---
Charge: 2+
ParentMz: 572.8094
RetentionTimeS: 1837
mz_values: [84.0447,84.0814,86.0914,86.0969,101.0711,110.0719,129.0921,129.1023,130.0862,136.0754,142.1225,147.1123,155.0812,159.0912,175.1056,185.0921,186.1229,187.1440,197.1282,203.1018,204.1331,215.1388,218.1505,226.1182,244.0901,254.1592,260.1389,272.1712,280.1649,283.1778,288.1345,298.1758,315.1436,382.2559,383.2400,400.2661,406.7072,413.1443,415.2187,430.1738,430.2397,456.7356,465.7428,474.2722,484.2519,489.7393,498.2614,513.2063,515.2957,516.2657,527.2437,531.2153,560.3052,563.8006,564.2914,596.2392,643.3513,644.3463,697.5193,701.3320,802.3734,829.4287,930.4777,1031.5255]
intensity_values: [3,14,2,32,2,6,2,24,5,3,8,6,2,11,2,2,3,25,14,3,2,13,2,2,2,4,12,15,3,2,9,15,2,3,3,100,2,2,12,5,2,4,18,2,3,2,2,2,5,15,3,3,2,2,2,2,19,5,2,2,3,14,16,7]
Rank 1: ITTWQDPRK 99%
Precursor mass error: +0.5 ppm | Explained intensity: 84% | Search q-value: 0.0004 | Species: Mus musculus | Observed mass: 1143.604 Da | Residues the ladder does not order: P7-R8
Annotation: 147.1123 y1 +K; 400.2661 y3 +PR; 515.2957 y4 +D; 643.3513 y5 +Q; 829.4287 y6 +W; 415.2187 y6²⁺; 930.4777 y7 +T; 465.7428 y7²⁺; 1031.5255 y8 +T; 516.2657 y8²⁺; 215.1388 b2 +IT; 129.1023 y1-H2O; 130.0862 y1-NH3; 382.2559 y3-H2O; 383.2400 y3-NH3; 498.2614 y4-NH3; 406.7072 y6-NH3²⁺; 456.7356 y7-H2O²⁺; 197.1282 b2-H2O; 298.1758 b3-H2O; 484.2519 b4-H2O; 187.1440 a2; 563.8006 parent-H2O²⁺; 564.2914 parent-NH3²⁺; 175.1056 TT-CO internal; 185.0921 TT-H2O internal; 203.1018 TT internal; 244.0901 QD internal; 254.1592 PR internal; 260.1389 TW-CO internal; 288.1345 TW internal; 315.1436 WQ internal; 430.1738 WQD internal; 531.2153 TWQD internal; 84.0447 imm Q-NH3; 84.0814 imm K-NH3; 86.0969 imm L/I; 101.0711 imm Q; 159.0912 imm W

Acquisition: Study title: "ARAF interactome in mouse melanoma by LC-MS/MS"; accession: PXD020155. Biological source: Mus musculus. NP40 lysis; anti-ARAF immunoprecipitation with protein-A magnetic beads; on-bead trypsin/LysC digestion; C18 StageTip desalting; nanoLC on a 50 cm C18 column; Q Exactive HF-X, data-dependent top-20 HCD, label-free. Protease used: trypsin. Instrument used: Q Exactive HF-X. Fragmentation used: HCD.